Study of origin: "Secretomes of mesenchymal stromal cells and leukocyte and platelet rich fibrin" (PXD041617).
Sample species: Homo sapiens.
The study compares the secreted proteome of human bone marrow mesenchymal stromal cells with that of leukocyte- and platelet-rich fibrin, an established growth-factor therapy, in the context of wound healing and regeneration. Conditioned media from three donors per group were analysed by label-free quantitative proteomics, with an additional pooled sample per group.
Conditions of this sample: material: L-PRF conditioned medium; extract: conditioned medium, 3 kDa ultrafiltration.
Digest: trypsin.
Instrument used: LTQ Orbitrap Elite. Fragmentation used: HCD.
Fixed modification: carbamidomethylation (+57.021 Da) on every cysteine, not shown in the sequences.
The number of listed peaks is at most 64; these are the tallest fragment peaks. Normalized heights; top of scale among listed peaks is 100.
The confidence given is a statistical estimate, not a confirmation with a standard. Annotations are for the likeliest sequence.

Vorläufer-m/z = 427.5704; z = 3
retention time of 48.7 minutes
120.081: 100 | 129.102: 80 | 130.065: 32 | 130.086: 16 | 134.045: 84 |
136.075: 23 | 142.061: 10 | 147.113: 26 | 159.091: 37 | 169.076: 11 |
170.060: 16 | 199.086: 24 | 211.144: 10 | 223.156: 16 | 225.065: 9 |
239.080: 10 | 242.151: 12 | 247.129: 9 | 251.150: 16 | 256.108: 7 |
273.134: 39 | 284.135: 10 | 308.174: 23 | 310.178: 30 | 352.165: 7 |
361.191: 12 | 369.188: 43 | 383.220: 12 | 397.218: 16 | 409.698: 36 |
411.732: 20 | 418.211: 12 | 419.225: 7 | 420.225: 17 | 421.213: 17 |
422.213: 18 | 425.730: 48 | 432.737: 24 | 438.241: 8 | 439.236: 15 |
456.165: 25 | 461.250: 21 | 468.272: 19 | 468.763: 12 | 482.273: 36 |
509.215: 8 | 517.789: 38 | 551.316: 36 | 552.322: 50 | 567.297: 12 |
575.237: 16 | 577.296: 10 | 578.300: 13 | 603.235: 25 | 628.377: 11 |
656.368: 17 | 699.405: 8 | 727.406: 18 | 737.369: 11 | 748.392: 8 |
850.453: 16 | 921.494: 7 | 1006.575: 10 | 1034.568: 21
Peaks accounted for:
134.045  y1
247.129  y2
308.174  b3
369.188  b7^2
425.730  b8^2
482.273  b9^2
517.789  b10^2
737.369  b7
850.453  b8
1006.575  a10
1034.568  b10
Call: LGHASDRIIALD (99%)
Mods: none; Backbone bonds with an ion: 6 of 11; From protein: Transketolase (TKT, P29401); Residues: 328-339; Organism: Homo sapiens; Precursor neutral mass: 1279.689 Da; Cleavage: one end was not made by the enzyme; Residues the ladder does not order: L1-H3, A4-R7